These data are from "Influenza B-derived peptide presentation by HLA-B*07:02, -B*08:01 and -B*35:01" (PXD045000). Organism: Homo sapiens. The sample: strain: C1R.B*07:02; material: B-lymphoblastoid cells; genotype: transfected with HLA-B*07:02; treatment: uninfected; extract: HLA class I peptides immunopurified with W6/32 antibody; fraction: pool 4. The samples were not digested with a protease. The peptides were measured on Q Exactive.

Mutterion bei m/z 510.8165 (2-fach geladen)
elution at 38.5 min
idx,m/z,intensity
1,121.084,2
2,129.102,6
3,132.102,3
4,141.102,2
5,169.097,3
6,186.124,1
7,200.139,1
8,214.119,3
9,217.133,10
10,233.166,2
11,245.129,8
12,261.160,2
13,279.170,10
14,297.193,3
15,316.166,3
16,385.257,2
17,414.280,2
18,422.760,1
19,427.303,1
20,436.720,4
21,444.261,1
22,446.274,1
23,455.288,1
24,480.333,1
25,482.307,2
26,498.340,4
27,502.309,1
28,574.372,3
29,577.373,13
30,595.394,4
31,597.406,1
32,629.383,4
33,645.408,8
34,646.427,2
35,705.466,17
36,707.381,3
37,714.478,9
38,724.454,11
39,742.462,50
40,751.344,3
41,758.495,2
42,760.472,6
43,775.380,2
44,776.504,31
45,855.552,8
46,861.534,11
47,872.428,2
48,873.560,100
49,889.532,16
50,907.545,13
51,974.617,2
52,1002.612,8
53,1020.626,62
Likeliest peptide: FPAKGKLFL
Reliability: firm
Modified residues: none
Formula: C52H81N11O10
Cleavages seen: 7 of 8
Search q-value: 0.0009
Protein: ATP-dependent RNA helicase DDX54 (DDX54, Q8TDD1)
Protein's organism: Homo sapiens
Neutral mass: 1019.618 Da
Matched peaks: 132.102: y1; 279.170: y2; 577.373: y5; 705.466: y6; 776.504: y7; 873.560: y8; 245.129: b2; 316.166: b3; 444.261: b4; 629.383: b6; 742.462: b7; 889.532: b8; 261.160: y2-H2O; 214.119: b4-NH3 2+; 724.454: b7-H2O; 217.133: a2; 861.534: a8; 1020.626: parent; 141.102: internal PA-CO; 169.097: internal PA; 186.124: internal KG; 200.139: internal AK; 297.193: internal PAK; 385.257: internal AKGK; 427.303: internal KGKL; 446.274: internal GKLF; 482.307: internal PAKGK; 595.394: internal PAKGKL